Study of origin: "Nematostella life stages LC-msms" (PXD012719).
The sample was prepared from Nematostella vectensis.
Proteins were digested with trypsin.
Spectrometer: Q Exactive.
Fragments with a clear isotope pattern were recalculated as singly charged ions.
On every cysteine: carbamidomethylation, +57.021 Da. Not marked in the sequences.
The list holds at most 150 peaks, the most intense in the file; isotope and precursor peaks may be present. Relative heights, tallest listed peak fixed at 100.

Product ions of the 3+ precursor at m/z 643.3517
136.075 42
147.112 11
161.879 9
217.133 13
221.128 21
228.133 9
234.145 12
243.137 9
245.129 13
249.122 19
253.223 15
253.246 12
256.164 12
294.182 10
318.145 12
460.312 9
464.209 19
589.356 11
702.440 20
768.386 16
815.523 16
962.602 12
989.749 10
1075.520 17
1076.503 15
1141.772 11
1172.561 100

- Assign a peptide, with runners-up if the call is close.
  TFVQEYTPFIIEILSK (99%)

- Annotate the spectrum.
  m/z 136.08: imm. Y
m/z 147.11: y1
m/z 221.13: a2
m/z 234.15: y2
m/z 249.12: b2
m/z 460.31: y4
m/z 589.36: y5
m/z 702.44: y6
m/z 815.52: y7

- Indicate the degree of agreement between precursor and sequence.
  Taking 643.3520 as the calculated m/z, the error equals -0.5 ppm.

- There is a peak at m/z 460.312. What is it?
  Peak m/z 460.312 -> y4: the last 4 residues (ILSK), charge 1+.